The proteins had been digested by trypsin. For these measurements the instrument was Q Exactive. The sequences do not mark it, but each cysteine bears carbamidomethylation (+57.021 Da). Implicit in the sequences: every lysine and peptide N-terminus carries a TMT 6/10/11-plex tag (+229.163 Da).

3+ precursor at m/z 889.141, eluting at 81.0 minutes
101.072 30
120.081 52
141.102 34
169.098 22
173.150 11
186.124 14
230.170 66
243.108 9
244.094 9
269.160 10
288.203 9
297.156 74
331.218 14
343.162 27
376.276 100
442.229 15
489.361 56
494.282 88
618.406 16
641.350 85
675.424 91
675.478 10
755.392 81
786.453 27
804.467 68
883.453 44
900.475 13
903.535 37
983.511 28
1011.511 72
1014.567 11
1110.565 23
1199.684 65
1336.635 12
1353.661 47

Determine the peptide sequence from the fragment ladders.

For the precursor at m/z 889.141 in charge state 3+, the neutral mass is 2664.401 Da.

y ladder, starting at 19.018 for water plus a proton, read from the C-terminus:
y1 376.276: +357.258 = K(+229.16)
y2 489.361: +113.085 = L/I
y3 618.406: +129.045 = E
y4 675.424: +57.018 = G
y5 804.467: +129.043 = E
y6 903.535: +99.068 = V
y? 1199.684: +296.149 = an open gap
Subtracting the last y ion from MH+: 1465.72 = an open gap

b series, N-terminal residue first, counted from a proton (1.007):
b1 331.218: +330.211 = T with the terminal +229.16
b2 494.282: +163.064 = Y
b3 641.350: +147.068 = F
b4 755.392: +114.042 = N
b5 883.453: +128.061 = Q
b6 1011.511: +128.058 = Q
b? 1353.661: +342.150 = an open gap

Across the two ladders, b 1353.661 to the complement of y 1199.684: 113.07 = L/I

These steps get as far as TYFNQQ<342.150>L<296.149>VEGELK, leaving the gaps open. Any L could be I.

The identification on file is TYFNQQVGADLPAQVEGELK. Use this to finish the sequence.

- VGAD: calculated 342.154, observed 342.150
- PAQ: calculated 296.148, observed 296.149
Its calculated mass is 2664.416 Da, and the precursor gives 2664.401.

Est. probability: 0.99
Fragment annotation: [(101.07, "imm(Q)"), (120.08, "imm(F)"), (141.10, "internal PA-CO"), (169.10, "internal PA"), (230.17, "whole tag"), (243.11, "internal NQ"), (244.09, "internal GAD"), (297.16, "internal PAQ"), (331.22, "b1"), (343.16, "internal VGAD"), (376.28, "y1"), (489.36, "y2"), (494.28, "b2"), (618.41, "y3"), (641.35, "b3"), (675.42, "y4"), (755.39, "b4"), (786.45, "y5-H2O"), (804.47, "y5"), (883.45, "b5"), (903.54, "y6"), (983.51, "a6"), (1011.51, "b6"), (1014.57, "y7-NH3"), (1199.68, "y9"), (1336.64, "b10-NH3"), (1353.66, "b10")]